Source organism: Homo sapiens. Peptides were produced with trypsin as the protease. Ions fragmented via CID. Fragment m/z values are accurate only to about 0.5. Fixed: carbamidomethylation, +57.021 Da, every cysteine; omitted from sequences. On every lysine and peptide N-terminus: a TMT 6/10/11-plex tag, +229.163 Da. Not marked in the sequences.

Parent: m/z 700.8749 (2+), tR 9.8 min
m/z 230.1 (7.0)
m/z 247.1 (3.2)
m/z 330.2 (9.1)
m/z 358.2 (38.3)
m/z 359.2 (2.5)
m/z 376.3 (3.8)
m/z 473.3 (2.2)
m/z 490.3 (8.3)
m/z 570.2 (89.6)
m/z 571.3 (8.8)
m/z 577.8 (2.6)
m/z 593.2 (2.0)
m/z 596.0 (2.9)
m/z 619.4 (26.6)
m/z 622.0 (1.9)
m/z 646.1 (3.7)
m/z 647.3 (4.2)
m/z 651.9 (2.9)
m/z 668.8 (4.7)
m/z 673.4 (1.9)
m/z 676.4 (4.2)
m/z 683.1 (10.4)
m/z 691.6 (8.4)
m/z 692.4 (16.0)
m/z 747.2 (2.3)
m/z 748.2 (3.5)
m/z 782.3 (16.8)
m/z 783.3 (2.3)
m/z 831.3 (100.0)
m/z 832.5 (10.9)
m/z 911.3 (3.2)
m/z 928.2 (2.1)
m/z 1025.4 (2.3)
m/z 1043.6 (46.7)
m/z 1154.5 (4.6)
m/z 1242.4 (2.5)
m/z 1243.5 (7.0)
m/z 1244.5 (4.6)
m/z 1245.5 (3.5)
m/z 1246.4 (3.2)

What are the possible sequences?
QPDPDENK [confident]

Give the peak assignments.
330.2: a1, 358.2: b1, 376.3: y1, 473.3: y2-17, 490.3: y2, 570.2: b3, 571.3: b3 isotope, 619.4: y3, 691.6: p-18^2+, 782.3: b5, 783.3: b5 isotope, 831.3: y5, 911.3: b6, 1043.6: y7

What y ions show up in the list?
y1, y2, y3, y5 and y7.

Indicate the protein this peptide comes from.
Calpastatin (CAST, P20810), residues 582 to 589.

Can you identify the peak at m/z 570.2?
m/z 570.2 is identified as b3, representing the first 3 residues (QPD), charge 1+.